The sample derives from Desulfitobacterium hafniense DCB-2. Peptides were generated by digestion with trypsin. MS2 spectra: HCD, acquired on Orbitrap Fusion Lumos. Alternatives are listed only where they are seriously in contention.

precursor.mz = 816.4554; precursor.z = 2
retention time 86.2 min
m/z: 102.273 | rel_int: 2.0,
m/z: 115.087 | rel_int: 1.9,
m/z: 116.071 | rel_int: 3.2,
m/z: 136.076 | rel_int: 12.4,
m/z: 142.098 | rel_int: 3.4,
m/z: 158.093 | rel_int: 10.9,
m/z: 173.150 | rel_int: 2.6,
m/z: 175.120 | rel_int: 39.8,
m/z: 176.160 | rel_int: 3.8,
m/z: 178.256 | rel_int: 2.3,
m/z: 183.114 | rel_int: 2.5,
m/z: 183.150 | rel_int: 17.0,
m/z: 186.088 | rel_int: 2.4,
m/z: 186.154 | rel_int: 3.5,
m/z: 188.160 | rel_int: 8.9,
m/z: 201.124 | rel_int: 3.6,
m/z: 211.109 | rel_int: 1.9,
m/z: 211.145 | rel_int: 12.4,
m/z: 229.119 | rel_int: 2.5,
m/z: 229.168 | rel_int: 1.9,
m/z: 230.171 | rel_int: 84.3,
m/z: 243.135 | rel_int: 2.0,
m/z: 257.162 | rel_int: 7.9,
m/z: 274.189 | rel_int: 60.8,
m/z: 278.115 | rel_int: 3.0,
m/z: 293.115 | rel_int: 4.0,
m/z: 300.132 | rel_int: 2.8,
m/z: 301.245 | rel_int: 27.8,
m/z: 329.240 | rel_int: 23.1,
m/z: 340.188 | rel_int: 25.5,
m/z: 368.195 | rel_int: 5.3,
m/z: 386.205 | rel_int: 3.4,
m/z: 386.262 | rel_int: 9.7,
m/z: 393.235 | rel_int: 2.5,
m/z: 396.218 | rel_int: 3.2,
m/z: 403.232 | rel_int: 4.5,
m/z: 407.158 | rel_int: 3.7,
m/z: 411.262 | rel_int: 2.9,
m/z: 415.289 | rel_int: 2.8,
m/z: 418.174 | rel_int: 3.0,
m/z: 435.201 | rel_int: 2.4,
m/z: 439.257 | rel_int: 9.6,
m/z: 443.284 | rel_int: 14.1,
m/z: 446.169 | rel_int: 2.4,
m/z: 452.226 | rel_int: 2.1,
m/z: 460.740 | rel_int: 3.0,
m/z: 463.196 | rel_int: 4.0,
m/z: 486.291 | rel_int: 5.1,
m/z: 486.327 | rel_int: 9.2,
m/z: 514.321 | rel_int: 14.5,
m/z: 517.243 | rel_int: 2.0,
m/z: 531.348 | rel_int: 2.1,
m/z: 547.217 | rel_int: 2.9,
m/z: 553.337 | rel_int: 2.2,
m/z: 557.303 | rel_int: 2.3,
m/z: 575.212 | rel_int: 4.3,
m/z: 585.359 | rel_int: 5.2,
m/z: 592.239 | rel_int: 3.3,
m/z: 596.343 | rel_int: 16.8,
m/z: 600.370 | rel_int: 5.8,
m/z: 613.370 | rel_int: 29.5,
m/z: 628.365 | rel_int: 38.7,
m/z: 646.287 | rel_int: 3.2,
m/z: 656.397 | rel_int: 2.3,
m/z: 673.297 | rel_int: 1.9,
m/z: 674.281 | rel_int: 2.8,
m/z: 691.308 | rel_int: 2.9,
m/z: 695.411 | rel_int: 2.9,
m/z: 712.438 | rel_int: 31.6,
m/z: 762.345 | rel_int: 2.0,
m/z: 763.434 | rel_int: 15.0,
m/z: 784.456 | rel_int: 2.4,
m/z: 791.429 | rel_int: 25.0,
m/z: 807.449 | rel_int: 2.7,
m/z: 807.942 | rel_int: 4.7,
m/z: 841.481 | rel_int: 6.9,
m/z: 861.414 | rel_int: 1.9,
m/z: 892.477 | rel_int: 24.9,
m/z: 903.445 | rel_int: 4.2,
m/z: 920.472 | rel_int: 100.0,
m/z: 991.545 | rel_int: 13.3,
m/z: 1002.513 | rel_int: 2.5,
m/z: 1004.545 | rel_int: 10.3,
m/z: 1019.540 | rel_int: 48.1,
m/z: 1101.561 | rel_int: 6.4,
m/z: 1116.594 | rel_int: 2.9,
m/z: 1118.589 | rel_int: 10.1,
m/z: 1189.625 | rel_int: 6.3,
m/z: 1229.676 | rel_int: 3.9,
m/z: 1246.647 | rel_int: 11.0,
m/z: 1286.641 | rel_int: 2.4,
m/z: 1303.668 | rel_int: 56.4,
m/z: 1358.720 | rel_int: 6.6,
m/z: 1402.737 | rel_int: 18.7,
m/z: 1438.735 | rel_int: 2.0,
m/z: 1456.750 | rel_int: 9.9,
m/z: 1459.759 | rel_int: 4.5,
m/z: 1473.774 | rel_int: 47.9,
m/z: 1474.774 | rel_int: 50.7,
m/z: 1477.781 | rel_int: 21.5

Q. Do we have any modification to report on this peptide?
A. Yep: a TMT 6/10/11-plex tag on the N-terminus and deamidation on Q7.

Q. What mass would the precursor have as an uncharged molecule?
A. Computed: 1630.896 Da. Method: (m/z − 1.00728) × 2.

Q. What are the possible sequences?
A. [TMT6plex]-VGGANYQ[Deamidated]VPIEVR
Est. probability: 0.99
Alternative assignments: nothing close

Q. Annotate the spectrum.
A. immonium Y = 136.08, y1-NH3 = 158.09, y1 = 175.12, internal PI-CO = 183.15, internal AN = 186.09, internal Q[Deamidated]V-CO = 201.12, internal PI = 211.15, internal Q[Deamidated]V = 229.12, whole tag = 230.17, internal IE = 243.14, y2-NH3 = 257.16, y2 = 274.19, internal NY = 278.12, internal YQ[Deamidated] = 293.12, internal GGAN = 300.13, a1 = 301.25, b1 = 329.24, internal PIE = 340.19, y3-NH3 = 386.21, b2 = 386.26, y3 = 403.23, internal NYQ[Deamidated] = 407.16, a3 = 415.29, internal Q[Deamidated]VPI = 439.26, b3 = 443.28, a4 = 486.33, b4 = 514.32, y5-NH3 = 596.34, a5 = 600.37, y5 = 613.37, b5 = 628.37, y6-NH3 = 695.41, y6 = 712.44, a6 = 763.43, b6 = 791.43, parent-H2O++ = 807.45, parent-NH3++ = 807.94, y7 = 841.48, a7 = 892.48, b7-NH3 = 903.45, b7 = 920.47, a8 = 991.55, b8-NH3 = 1002.51, y8 = 1004.55, b8 = 1019.54, y9-NH3 = 1101.56, b9 = 1116.59, y9 = 1118.59, y10 = 1189.63, b10 = 1229.68, y11 = 1246.65, y12-NH3 = 1286.64, y12 = 1303.67, b11 = 1358.72

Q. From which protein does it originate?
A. Small ribosomal subunit protein uS7 (rpsG, B8G1W2), residues 80 to 92.

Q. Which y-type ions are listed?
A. y1, y2, y3, y5, y6, y7, y8, y9, y10, y11 and y12.

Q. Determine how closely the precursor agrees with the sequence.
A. Theoretical m/z 816.4514; mass error +5.0 ppm.